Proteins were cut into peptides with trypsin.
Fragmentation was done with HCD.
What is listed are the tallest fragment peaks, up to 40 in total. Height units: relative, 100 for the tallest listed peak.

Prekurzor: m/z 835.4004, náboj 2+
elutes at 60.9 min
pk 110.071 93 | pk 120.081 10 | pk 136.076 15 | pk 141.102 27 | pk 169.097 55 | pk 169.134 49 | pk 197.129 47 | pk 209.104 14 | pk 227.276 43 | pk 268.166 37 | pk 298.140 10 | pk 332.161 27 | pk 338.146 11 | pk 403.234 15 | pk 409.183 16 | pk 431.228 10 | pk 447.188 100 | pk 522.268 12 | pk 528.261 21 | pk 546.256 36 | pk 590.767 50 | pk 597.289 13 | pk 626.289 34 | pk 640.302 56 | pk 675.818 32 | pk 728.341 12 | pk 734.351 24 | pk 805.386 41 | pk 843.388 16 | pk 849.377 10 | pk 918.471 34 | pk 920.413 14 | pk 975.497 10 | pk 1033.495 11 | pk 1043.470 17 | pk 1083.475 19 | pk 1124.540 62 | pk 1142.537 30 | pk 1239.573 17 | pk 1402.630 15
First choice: VPAYDPEAVAEHAIGM [99%]
Modifications: none
Calculated monoisotopic mass: 1668.7818 Da
Share of listed intensity explained: 72%
Bonds covered: 9 of 15
Specificity: one end was not made by the enzyme
Fragment assignments:
| m/z | ion |
|---|---|
| 110.071 | imm(H) |
| 136.076 | imm(Y) |
| 141.102 | internal-PA-CO |
| 169.097 | internal-PA |
| 169.134 | a2 |
| 197.129 | b2 |
| 209.104 | internal-HA |
| 268.166 | b3 |
| 298.140 | internal-PEA |
| 332.161 | internal-PAY |
| 338.146 | internal-AEH |
| 403.234 | a4 |
| 409.183 | internal-AEHA |
| 431.228 | b4 |
| 447.188 | internal-PAYD |
| 528.261 | y5 |
| 546.256 | b5 |
| 597.289 | internal-PEAVAE |
| 640.302 | b12++ |
| 675.818 | b13++ |
| 728.341 | y7 |
| 843.388 | b8 |
| 1124.540 | y11 |
| 1142.537 | b11 |
| 1239.573 | y12 |
| 1402.630 | y13 |